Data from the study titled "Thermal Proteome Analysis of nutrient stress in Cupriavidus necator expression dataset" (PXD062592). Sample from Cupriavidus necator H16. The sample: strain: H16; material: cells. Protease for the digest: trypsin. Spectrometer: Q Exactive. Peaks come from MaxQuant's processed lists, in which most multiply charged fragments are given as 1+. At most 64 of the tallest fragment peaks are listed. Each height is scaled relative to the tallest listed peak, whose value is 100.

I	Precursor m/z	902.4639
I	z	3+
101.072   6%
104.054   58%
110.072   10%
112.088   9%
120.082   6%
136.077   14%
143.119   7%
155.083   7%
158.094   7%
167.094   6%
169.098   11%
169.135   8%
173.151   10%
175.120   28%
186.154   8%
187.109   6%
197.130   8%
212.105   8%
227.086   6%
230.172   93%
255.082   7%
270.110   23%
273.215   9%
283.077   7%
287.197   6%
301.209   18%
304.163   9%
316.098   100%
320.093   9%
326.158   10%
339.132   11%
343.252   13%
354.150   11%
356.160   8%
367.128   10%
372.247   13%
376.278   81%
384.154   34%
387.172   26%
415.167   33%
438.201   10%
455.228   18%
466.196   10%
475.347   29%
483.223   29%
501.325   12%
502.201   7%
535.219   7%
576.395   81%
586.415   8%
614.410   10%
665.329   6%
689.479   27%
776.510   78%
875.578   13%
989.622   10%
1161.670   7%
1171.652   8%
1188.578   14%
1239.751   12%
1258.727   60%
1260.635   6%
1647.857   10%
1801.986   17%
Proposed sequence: no peptide assigned